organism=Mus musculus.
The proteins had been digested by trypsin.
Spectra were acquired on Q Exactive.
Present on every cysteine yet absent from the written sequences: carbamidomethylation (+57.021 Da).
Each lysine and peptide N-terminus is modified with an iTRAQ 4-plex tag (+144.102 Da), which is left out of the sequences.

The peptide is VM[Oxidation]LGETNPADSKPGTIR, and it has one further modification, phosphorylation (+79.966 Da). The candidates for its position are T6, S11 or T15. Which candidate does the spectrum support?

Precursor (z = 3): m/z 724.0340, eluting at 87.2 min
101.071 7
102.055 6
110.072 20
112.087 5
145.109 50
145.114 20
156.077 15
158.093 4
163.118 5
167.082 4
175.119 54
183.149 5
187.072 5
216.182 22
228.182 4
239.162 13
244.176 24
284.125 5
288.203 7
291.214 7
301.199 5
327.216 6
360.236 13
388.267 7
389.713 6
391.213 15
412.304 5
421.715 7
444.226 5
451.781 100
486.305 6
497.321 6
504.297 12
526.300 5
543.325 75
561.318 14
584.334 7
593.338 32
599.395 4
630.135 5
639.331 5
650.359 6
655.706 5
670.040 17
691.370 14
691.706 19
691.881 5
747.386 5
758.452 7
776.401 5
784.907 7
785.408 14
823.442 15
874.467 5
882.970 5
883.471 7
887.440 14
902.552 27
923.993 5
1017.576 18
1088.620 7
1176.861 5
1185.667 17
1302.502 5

The modification resides on T6; written in full, VM[Oxidation]LGET[Phospho]NPADSKPGTIR. Compatible with y7++ at 451.781, y10++ at 593.338 and y7+ at 902.552: T6. Not compatible: S11. ion(s): y7++ at 451.781, y5+ at 543.325 and y10++ at 593.338 | fits: T6 | does not fit: T15.

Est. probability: 99%
Matched peaks: 102.055 immonium E, 112.087 immonium R-NH3, 145.109 whole tag, 158.093 y1-NH3+, 175.119 y1+, 187.072 int(GE), 216.182 a1+, 244.176 b1+, 284.125 int(PAD), 288.203 y2+, 327.216 b2-CH4SO+, 360.236 int(SK), 391.213 b2+, 451.781 y7++, 497.321 b4-CH4SO+, 504.297 b3+, 526.300 y5-NH3+, 543.325 y5+, 561.318 b4+, 584.334 y10-H2O++, 593.338 y10++, 650.359 y11++, 691.370 precursor-H3PO4+++, 691.706 precursor-H3PO4+++ iso1, 691.881 y12-H3PO4++, 784.907 y14-H3PO4++, 887.440 b7-H3PO4+, 902.552 y7+, 1017.576 y8+, 1088.620 y9+, 1185.667 y10+